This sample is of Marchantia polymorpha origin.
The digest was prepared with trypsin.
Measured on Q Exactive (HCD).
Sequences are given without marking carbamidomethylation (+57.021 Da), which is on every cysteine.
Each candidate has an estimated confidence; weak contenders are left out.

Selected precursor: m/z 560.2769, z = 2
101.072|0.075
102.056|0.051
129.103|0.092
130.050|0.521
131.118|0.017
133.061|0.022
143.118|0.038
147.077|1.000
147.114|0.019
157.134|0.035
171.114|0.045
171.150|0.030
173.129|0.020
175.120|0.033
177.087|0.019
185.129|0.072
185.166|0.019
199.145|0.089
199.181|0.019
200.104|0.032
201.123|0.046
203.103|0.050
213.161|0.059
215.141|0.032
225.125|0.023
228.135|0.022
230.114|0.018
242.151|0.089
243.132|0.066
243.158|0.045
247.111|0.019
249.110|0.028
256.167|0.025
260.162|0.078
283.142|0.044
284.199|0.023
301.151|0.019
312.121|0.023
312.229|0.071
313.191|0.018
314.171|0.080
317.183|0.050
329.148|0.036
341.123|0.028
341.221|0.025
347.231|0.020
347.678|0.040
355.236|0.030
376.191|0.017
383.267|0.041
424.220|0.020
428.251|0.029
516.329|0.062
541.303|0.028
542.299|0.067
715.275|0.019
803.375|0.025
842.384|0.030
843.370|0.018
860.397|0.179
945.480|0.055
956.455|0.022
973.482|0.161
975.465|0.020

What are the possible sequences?
#1 KLADNCTGLQ, probability 99%

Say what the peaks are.
Imm-Q (101.072), y1-17 (130.050), int GL-28 (143.118), y1 (147.077), int LA-28 (157.134), int GL (171.114), int LA (185.129), y2-18 (242.151), y2-17 (243.132), y2 (260.162), y3 (317.183), b4 (428.251), b5 (542.299), b7 (803.375), b8-18 (842.384), b8-17 (843.370), b8 (860.397), a9 (945.480), b9-17 (956.455), b9 (973.482)